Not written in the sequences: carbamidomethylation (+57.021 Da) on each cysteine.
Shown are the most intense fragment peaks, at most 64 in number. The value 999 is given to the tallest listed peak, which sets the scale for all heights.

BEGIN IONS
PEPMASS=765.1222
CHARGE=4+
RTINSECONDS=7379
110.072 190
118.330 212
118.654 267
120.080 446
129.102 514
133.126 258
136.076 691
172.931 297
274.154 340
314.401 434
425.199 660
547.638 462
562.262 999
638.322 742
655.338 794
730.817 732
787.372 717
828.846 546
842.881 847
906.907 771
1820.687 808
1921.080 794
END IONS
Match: QAIDNIMTIVEQQLEDQHFLEHYDK
ID confidence: 60%
Assigned peaks: 425.199 [y3+]; 562.262 [y4+]; 730.817 [y11++]; 787.372 [y12++]; 655.338 [b6+]; 129.102 [y1-H2O+]; 842.881 [y13-NH3++]; 906.907 [y14-NH3++]; 638.322 [b6-NH3+]; 110.072 [H immonium]; 120.080 [F immonium]; 136.076 [Y immonium]

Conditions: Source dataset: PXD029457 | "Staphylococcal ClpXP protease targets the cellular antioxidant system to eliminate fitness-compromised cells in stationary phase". The sample was sourced from Staphylococcus aureus. The study asks how Staphylococcus aureus maintains population fitness in stationary phase after growth with excess glucose, proposing that acetate-induced protein damage triggers ClpXP-dependent cell death by degrading antioxidant capacity. Proteomes of a clpP mutant and wild type were compared in stationary phase, with three biological replicates per group. Enzyme: trypsin. Data were collected on Orbitrap Fusion Lumos.